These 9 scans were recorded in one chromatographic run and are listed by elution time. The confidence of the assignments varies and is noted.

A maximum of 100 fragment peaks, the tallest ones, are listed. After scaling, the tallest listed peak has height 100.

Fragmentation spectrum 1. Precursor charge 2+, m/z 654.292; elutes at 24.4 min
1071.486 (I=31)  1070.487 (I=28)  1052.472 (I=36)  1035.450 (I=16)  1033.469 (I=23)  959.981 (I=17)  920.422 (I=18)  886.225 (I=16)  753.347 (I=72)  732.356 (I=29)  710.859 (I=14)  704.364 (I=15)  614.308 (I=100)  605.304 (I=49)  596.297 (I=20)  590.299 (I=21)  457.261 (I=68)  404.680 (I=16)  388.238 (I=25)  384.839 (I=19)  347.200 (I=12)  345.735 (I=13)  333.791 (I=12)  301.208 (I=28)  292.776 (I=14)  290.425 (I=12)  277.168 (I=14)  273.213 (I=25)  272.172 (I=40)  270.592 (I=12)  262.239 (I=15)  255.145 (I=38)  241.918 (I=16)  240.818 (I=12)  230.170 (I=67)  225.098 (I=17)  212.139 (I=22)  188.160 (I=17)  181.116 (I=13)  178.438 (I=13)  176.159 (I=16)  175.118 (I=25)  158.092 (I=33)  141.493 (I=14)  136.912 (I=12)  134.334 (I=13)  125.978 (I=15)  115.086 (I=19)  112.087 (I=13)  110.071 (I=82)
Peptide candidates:
1) [TMT6plex]-ASS[Phospho]PC[Carbamidomethyl]HSPR (probable, 90%)
2) [TMT6plex]-ASSPC[Carbamidomethyl]HS[Phospho]PR (unlikely, 10%)
Bond coverage: 5 of 8; Source protein: Kinesin-like protein KIF18B (KIF18B, Q86Y91); Order not fixed by the main ion series: P4-S7
Identified fragments, assuming the first: y1 +R (175.118), y2 +P (272.172), y6 (753.347), b1 +[TMT6plex]-A (301.208), b2 +S (388.238), y1-17 (158.092), y2-17 (255.145), b3-98 (457.261), a1 (273.213), prec-98^2 (605.304), immonium H (110.071), immonium R-17 (112.087), tag ion (230.170)

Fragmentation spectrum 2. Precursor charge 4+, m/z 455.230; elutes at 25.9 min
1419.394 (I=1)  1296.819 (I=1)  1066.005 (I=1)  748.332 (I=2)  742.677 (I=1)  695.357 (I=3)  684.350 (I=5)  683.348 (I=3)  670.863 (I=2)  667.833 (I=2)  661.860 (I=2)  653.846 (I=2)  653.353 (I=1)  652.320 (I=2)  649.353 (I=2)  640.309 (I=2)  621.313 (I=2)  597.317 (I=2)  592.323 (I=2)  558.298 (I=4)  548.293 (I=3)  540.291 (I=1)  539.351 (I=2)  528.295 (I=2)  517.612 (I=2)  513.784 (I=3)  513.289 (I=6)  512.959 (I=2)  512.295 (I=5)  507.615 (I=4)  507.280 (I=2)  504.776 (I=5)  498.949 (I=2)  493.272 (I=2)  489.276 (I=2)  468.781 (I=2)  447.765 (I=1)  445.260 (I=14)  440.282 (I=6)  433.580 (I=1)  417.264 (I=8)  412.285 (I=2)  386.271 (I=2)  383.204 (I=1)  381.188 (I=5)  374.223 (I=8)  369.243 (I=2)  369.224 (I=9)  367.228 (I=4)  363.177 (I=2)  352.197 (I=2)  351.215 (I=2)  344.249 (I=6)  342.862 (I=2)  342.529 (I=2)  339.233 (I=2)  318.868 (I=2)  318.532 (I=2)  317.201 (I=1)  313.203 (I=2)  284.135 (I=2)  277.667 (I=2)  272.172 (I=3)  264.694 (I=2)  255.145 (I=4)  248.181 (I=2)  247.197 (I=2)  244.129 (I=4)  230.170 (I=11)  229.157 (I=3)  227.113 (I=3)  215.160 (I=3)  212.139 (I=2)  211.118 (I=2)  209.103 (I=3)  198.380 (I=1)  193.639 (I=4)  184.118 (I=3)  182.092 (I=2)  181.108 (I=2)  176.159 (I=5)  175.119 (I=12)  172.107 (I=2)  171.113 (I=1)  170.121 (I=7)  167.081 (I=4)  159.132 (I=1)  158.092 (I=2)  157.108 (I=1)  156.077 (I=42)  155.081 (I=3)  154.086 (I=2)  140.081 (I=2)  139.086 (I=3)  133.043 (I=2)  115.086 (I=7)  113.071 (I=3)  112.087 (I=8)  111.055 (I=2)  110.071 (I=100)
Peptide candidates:
1) [TMT6plex]-HTVY[Phospho]NIITNFMR (likely, 70%)
2) [TMT6plex]-HTVYNIIT[Phospho]NFMR (unlikely, 10%)
Source protein: MMS19 nucleotide excision repair protein homolog (MMS19, Q96T76)
Identified fragments, assuming the first: y1 +R (175.119), y3^2 +FM (227.113), y4^2 +N (284.135), y8^2 (504.776), b1 +[TMT6plex]-H (367.228), b1^2 (184.118), b9^2 (683.348), y1-18 (157.108), y1-17 (158.092), a1 (339.233), a2 (440.282), a3 (539.351), immonium H (110.071), immonium R-17 (112.087), tag ion (230.170)

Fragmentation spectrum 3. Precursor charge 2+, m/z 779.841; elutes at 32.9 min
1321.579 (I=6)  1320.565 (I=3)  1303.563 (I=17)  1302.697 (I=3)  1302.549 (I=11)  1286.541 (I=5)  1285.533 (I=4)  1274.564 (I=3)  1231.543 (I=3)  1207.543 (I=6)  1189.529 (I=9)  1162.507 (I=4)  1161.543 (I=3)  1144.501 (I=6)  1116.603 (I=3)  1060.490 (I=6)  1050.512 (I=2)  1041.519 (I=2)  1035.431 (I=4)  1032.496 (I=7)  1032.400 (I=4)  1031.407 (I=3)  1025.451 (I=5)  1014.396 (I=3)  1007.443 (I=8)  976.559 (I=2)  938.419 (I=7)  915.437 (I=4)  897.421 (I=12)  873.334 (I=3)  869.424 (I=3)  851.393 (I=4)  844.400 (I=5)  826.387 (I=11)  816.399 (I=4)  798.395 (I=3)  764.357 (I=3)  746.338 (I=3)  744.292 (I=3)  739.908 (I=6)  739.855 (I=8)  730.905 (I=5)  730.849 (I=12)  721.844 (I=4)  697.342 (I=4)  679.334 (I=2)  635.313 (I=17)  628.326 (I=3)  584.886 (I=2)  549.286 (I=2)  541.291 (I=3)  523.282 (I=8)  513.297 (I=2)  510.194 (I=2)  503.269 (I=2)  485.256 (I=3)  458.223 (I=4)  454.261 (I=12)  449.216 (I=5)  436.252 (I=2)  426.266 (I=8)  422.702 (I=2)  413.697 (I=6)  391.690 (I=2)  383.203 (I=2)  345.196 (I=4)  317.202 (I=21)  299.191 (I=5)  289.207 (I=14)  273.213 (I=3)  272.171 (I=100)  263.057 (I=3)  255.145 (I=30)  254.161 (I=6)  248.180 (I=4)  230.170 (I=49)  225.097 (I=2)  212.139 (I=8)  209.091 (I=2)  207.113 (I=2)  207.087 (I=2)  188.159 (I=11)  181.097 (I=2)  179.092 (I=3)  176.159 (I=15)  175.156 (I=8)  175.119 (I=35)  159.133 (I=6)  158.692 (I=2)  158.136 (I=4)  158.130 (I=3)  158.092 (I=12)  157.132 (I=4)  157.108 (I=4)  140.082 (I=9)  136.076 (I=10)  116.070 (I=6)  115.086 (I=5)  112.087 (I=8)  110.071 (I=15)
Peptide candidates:
1) [TMT6plex]-SHS[Phospho]SSEAYEPR (probable, 85%)
2) [TMT6plex]-SHSS[Phospho]SEAYEPR (unlikely, 5%)
3) [TMT6plex]-SHSSS[Phospho]EAYEPR (unlikely, 5%)
Bond coverage: 8 of 10; Source protein: Protein AHNAK2 (AHNAK2, Q8IVF2); Order not fixed by the main ion series: A7-E9
Identified fragments, assuming the first: y1 +R (175.119), y2 +P (272.171), y5 +AYE (635.313), y6 +E (764.357), y7 +S (851.393), y8 +S (938.419), b1 +[TMT6plex]-S (317.202), b2 +H (454.261), y1-18 (157.108), y1-17 (158.092), y2-18 (254.161), y2-17 (255.145), y3-18 (383.203), y6-18 (746.338), y9-98 (1007.443), y10-98 (1144.501), b2-18 (436.252), b3-98 (523.282), b5-98 (697.342), b6-98 (826.387), b6-98^2 (413.697), b7-98 (897.421), b7-98^2 (449.216), b8-98 (1060.490), b9-98 (1189.529), a1 (289.207), a2 (426.266), prec-98^2 (730.849), immonium H (110.071), immonium R-17 (112.087), immonium Y (136.076), tag ion (230.170)

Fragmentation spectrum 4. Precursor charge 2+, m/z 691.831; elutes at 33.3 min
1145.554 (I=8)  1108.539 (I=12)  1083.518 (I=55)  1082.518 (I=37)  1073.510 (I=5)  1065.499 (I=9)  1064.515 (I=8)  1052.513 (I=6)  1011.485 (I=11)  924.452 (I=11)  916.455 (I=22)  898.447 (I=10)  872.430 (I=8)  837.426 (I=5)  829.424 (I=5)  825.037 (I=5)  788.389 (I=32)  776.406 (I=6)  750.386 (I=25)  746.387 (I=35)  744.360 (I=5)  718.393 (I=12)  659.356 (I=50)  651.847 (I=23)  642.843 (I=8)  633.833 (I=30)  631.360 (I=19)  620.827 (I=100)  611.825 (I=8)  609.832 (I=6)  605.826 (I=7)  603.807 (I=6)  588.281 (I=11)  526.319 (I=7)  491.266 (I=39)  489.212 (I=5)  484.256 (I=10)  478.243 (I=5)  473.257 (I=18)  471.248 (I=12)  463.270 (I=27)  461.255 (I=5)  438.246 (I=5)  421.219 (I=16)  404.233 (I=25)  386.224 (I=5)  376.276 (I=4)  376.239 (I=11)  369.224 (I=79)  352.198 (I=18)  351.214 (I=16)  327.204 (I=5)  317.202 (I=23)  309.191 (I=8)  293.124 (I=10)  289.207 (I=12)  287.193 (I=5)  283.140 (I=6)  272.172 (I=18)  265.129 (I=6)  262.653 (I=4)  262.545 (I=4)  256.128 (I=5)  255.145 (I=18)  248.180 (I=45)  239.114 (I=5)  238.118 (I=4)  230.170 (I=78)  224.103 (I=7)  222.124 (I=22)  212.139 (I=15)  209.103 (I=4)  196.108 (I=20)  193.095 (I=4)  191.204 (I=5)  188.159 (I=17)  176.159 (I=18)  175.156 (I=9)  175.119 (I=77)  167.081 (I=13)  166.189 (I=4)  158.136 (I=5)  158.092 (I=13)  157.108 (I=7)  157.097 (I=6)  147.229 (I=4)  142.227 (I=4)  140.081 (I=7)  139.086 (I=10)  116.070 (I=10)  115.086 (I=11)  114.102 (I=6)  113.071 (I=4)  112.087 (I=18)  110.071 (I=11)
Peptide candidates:
1) [TMT6plex]-SSSPASTS[Phospho]PPR (probable, 95%)
Bond coverage: 8 of 10; Source protein: T-complex protein 11-like protein 2 (TCP11L2, Q8N4U5); Order not fixed by the main ion series: P4-A5, T7-S8
Identified fragments: y1 +R (175.119), y2 +P (272.172), y3 +P (369.224), b1 +[TMT6plex]-S (317.202), b2 +S (404.233), b3 +S (491.266), b5 +PA (659.356), b6 +S (746.387), y1-18 (157.108), y1-17 (158.092), y2-17 (255.145), y3-18 (351.214), y3-17 (352.198), y4-98 (438.246), b2-18 (386.224), b3-18 (473.257), b7-18 (829.424), b8-98 (916.455), a1 (289.207), a2 (376.239), a3 (463.270), a5 (631.360), a6 (718.393), prec-98^2 (642.843), int. SPA-18 (238.118), int. SPA (256.128), immonium R-17 (112.087), tag ion (230.170)

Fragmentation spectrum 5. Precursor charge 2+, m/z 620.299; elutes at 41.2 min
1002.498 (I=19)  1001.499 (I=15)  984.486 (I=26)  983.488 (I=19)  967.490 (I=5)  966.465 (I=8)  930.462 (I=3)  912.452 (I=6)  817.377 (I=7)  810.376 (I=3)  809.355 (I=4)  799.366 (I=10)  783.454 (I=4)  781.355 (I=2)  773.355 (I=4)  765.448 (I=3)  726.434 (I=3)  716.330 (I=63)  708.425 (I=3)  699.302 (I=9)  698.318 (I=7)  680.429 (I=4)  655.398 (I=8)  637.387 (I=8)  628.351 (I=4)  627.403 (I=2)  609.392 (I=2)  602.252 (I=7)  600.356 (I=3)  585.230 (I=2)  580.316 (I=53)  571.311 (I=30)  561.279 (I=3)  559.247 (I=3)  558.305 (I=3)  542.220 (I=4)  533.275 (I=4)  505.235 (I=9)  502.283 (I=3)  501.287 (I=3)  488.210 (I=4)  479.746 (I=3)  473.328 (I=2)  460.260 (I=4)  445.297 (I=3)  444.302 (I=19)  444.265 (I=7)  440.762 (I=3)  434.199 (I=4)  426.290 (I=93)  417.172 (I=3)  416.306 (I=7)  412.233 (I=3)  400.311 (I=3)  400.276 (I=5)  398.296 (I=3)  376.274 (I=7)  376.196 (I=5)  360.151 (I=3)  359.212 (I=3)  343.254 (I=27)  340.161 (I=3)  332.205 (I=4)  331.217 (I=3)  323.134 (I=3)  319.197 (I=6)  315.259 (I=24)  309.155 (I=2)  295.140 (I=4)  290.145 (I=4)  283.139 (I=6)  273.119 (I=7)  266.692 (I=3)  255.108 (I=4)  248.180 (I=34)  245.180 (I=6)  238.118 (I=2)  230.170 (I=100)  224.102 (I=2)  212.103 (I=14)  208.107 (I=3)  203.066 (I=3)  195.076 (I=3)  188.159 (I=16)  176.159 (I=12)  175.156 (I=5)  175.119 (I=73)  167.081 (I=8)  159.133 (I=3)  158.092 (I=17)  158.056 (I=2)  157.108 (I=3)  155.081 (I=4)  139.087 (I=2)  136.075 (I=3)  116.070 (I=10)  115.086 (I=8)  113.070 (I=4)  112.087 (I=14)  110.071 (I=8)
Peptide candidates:
1) [TMT6plex]-LT[Phospho]PNAGSDR (confident, 99%)
Bond coverage: 6 of 8; Source protein: E3 SUMO-protein ligase RanBP2 (RANBP2, P49792); Order not fixed by the main ion series: P3-N4, G6-S7
Identified fragments: y1 +R (175.119), y2 +D (290.145), y4 +GS (434.199), y5 +A (505.235), y7 +PN (716.330), b1 +[TMT6plex]-L (343.254), y1-18 (157.108), y1-17 (158.092), y2-17 (273.119), y3-17 (360.151), y4-17 (417.172), y5-17 (488.210), y6-17 (602.252), y7-18 (698.318), y7-17 (699.302), y8-98 (799.366), b2-98 (426.290), b4-98 (637.387), b5-98 (708.425), b6-98 (765.448), a1 (315.259), prec-98^2 (571.311), int. SD (203.066), int. PN (212.103), int. PNA (283.139), int. PNAG (340.161), int. PNAGSD (542.220), immonium R-17 (112.087), tag ion (230.170)

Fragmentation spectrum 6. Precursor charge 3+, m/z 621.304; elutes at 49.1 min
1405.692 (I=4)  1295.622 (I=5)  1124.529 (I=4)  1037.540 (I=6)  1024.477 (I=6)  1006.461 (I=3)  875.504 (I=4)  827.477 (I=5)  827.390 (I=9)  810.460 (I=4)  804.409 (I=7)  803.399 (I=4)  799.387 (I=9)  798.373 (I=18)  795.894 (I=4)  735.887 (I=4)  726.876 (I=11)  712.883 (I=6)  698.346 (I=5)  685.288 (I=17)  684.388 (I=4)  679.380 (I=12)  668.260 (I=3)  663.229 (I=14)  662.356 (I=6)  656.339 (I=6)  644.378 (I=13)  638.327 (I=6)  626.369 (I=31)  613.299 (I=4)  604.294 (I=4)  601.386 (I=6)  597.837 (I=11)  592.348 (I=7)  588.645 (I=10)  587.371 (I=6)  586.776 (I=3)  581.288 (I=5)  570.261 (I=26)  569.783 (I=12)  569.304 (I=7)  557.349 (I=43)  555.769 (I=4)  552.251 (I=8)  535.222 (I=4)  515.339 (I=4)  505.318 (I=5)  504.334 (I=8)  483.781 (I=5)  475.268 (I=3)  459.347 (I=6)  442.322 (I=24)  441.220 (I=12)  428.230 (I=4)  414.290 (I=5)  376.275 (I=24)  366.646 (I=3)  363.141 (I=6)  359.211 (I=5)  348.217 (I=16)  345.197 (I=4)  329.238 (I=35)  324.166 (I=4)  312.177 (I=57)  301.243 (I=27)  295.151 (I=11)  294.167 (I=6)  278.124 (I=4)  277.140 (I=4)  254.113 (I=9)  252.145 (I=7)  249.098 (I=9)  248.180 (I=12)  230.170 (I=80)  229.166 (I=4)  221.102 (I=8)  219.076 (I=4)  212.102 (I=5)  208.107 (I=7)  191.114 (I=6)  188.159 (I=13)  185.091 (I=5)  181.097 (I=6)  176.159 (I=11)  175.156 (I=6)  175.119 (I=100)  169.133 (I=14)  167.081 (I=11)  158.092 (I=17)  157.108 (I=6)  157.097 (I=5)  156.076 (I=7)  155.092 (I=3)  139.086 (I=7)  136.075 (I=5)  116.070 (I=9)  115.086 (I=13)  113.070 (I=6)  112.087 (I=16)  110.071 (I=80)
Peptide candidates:
1) [TMT6plex]-VLDS[Phospho]PSRLDEEHR (probable, 85%)
2) [TMT6plex]-VLDSPS[Phospho]RLDEEHR (unlikely, 15%)
Bond coverage: 10 of 12; Source protein: Dystrobrevin beta (DTNB, O60941); Order not fixed by the main ion series: P5-R7
Identified fragments, assuming the first: y1 +R (175.119), y2 +H (312.177), y3 +E (441.220), y4 +E (570.261), y5 +D (685.288), y6 +L (798.373), y9^2 +PSR (569.783), b1 +[TMT6plex]-V (329.238), b2 +L (442.322), b3 +D (557.349), y1-18 (157.108), y1-17 (158.092), y2-18 (294.167), y2-17 (295.151), y4-18 (552.251), y5-17 (668.260), y8-17 (1024.477), y10-98^2 (604.294), b4-98 (626.369), b6-98 (810.460), b7-98^2 (483.781), b9-98^2 (597.837), b10-98^2 (662.356), b11-98^2 (726.876), a1 (301.243), prec-98^3 (588.645), int. PS-28 (157.097), int. PS-18 (167.081), int. PS (185.091), int. PSRLD (569.304), int. PSRLDE (698.346), immonium H (110.071), immonium R-17 (112.087), tag ion (230.170)

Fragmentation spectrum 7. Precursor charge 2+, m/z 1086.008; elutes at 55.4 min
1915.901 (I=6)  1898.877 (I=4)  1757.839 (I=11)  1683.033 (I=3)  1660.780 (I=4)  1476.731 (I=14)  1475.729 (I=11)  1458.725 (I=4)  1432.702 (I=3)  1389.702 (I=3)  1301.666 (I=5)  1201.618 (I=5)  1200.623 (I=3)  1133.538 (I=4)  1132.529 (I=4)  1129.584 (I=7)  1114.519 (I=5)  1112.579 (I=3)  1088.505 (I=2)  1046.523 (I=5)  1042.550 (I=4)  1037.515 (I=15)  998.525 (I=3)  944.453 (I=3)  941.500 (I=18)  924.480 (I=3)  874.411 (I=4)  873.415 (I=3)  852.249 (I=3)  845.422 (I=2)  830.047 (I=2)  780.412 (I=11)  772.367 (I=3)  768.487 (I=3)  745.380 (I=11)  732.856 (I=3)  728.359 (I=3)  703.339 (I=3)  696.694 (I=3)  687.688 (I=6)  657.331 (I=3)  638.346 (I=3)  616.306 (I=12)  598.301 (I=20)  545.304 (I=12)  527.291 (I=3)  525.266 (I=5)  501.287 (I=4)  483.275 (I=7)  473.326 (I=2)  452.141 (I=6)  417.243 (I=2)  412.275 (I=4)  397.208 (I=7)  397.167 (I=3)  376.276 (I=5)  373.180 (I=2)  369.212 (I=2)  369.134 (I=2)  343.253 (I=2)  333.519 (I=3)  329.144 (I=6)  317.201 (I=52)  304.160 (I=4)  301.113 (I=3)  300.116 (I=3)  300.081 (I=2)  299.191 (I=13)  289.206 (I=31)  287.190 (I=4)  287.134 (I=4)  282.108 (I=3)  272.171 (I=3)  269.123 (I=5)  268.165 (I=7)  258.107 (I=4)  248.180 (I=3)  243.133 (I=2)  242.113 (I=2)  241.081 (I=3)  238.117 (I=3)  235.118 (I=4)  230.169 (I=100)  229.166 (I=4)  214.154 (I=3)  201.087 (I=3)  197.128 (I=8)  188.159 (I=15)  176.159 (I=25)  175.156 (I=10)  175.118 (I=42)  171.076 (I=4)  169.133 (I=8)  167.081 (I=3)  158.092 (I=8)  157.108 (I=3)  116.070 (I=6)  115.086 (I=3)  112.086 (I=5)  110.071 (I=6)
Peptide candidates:
1) [TMT6plex]-SPSDSS[Phospho]TASTPVAEQIER (possible, 60%)
2) [TMT6plex]-S[Phospho]PSDSSTASTPVAEQIER (unlikely, 25%)
3) [TMT6plex]-SPSDS[Phospho]STASTPVAEQIER (unlikely, 5%)
4) [TMT6plex]-SPS[Phospho]DSSTASTPVAEQIER (unlikely, 5%)
Source protein: Drebrin (DBN1, Q16643)
Identified fragments, assuming the first: y1 +R (175.118), y2 +E (304.160), y3 +I (417.243), y4 +Q (545.304), y6 +AE (745.380), y8 +PV (941.500), y9 +T (1042.550), y10 +S (1129.584), y11 +A (1200.623), y12 +T (1301.666), b1 +[TMT6plex]-S (317.201), b3 +PS (501.287), b4 +D (616.306), b5 +S (703.339), y1-18 (157.108), y1-17 (158.092), y2-17 (287.134), y4-18 (527.291), y6-17 (728.359), y8-17 (924.480), b3-18 (483.275), b4-18 (598.301), b6-98 (772.367), b7-98 (873.415), b8-98 (944.453), b10-98 (1132.529), a1 (289.206), int. PVA (268.165), int. PSD-18 (282.108), int. PSD (300.116), int. AEQ (329.144), int. TPVA (369.212), int. PVAE (397.208), int. PVAEQ (525.266), int. PVAEQI (638.346), immonium R-17 (112.086), tag ion (230.169), b10-98 13C (1133.538)

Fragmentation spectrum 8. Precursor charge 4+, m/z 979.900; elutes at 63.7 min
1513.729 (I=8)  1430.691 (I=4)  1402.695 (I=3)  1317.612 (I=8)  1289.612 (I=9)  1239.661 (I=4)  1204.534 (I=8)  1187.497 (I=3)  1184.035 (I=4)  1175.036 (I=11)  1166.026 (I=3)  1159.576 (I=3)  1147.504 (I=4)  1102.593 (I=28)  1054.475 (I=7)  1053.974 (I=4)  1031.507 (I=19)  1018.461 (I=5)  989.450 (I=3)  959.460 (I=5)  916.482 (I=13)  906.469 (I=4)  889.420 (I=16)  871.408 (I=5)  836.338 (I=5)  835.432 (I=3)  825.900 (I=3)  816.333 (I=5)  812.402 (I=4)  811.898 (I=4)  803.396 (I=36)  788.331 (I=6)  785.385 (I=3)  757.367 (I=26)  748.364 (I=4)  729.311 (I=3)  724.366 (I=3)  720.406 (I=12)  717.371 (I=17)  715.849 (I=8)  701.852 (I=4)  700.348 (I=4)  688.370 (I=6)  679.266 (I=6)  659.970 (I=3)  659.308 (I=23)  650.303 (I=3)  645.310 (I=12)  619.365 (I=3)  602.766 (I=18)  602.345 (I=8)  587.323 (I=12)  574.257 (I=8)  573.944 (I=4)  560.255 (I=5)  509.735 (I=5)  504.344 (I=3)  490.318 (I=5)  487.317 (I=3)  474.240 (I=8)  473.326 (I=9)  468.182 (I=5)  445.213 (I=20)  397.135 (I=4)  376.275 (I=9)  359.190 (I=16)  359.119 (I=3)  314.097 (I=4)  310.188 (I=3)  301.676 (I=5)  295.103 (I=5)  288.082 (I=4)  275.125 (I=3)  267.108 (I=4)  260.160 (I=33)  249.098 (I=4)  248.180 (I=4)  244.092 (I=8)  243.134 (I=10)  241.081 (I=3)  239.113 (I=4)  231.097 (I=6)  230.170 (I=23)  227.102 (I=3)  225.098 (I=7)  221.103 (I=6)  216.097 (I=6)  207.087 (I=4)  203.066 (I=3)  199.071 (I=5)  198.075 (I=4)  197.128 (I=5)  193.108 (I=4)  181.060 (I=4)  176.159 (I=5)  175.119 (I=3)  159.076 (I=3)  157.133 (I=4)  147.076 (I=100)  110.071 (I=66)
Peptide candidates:
1) [TMT6plex]-TRDDGDEEGLLT[Phospho]HSEEELEHS[Phospho]QDTDADDGALQ (possible, 40%)
2) [TMT6plex]-TRDDGDEEGLLT[Phospho]HSEEELEHSQDT[Phospho]DADDGALQ (unlikely, 35%)
3) [TMT6plex]-TRDDGDEEGLLT[Phospho]HS[Phospho]EEELEHSQDTDADDGALQ (unlikely, 15%)
Source protein: RNA-binding protein Raly (RALY, Q9UKM9)
Identified fragments, assuming the first: y1 +Q (147.076), y2 +L (260.160), b2 +[TMT6plex]-TR (487.317), b3 +D (602.345), b3^2 (301.676), b4 +D (717.371), b4^2 (359.190), b6 +GD (889.420), b6^2 (445.213), b7 +E (1018.461), b7^2 (509.735), b8 +E (1147.504), b8^2 (574.257), b9 +G (1204.534), b9^2 (602.766), b10 +L (1317.612), b10^2 (659.308), b11 +L (1430.691), b11^2 (715.849), y2-17 (243.134), b4-17 (700.348), b5-17 (757.367), b6-18 (871.408), b9-17 (1187.497), b10-18^2 (650.303), b12-98 (1513.729), b13-98^2 (825.900), b19-98^2 (1184.035), a10 (1289.612), a11 (1402.695), int. HS-18 (207.087), int. QD-28 (216.097), int. HS (225.098), int. EH-28 (239.113), int. QD (244.092), int. EH-18 (249.098), int. EH (267.108), int. DDG (288.082), int. LT[Phospho] (295.103), int. ADDG (359.119), immonium H (110.071), tag ion (230.170)

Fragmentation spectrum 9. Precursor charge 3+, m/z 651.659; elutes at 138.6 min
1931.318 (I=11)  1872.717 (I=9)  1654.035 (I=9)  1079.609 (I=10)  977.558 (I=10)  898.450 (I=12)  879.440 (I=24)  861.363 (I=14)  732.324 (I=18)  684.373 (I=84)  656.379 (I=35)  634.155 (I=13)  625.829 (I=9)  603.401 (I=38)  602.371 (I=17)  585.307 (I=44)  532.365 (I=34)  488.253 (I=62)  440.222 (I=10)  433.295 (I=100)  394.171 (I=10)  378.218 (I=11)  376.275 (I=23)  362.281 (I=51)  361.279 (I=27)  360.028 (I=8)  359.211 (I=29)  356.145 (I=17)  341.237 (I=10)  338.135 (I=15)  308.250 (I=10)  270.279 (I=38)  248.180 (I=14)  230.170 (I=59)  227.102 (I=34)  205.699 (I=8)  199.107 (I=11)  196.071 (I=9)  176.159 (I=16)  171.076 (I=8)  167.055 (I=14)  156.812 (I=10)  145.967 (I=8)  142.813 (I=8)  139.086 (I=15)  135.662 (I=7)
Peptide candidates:
1) [TMT6plex]-EEPVSS[Phospho]GPEEAVGK[TMT6plex] (likely, 65%)
2) [TMT6plex]-EEPVS[Phospho]SGPEEAVGK[TMT6plex] (unlikely, 35%)
Source protein: Nucleolar protein 56 (NOP56, O00567)
Identified fragments, assuming the first: y1 +K[TMT6plex] (376.275), y2 +G (433.295), y3 +V (532.365), y4 +A (603.401), b1 +[TMT6plex]-E (359.211), b2 +E (488.253), b3 +P (585.307), b4 +V (684.373), a4 (656.379), int. EP-28 (199.107), int. EP (227.102), int. PEE-18 (338.135), int. PEE (356.145), tag ion (230.170)

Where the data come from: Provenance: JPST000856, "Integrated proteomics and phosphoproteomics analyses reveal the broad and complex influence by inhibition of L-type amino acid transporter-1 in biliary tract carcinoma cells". The sample analysed here came from Homo sapiens. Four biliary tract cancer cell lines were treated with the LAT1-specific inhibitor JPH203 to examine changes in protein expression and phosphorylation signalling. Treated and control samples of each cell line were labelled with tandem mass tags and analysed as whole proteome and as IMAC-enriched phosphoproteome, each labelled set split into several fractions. The digest was prepared with trypsin. Mass spectrometer: Q Exactive.